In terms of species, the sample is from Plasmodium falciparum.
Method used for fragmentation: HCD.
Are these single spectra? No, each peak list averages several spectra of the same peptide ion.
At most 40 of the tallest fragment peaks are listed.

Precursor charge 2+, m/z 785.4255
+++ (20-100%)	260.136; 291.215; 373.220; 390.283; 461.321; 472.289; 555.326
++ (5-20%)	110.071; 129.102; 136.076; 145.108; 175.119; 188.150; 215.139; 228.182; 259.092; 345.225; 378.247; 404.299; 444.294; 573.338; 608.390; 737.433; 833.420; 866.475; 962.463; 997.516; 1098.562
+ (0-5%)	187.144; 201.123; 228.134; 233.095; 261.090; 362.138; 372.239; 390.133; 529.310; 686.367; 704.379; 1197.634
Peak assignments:
y1 +K[+144.1021]	291.215
y2 +V	390.283
y3 +A	461.321
y4 +F	608.390
y5 +E	737.433
y6 +E	866.475
y7 +M	997.516
y8 +T	1098.562
y9 +V	1197.634
b1 +[+144.1021]-D	260.136
b2 +I	373.220
b3 +V	472.289
b4 +T	573.338
b5 +M	704.379
b6 +E	833.420
b7 +E	962.463
b4-H2O	555.326
b5-H2O	686.367
a2	345.225
a3	444.294
int VT	201.123
int TM	233.095
int EE	259.092
int ME	261.090
int TME	362.138
int MEE	390.133
tag ion	145.108
Best candidate: [+144.1021]-DIVTMEEFAVK[+144.1021], 99%
PTMs: an iTRAQ 4-plex tag on the N-terminus and an iTRAQ 4-plex tag on K11
Backbone bonds with an ion: 10 of 10
Source protein: Casein kinase I (CK1, Q8IHZ9)
Taxon: Plasmodium falciparum
Residues whose order the peaks leave open: none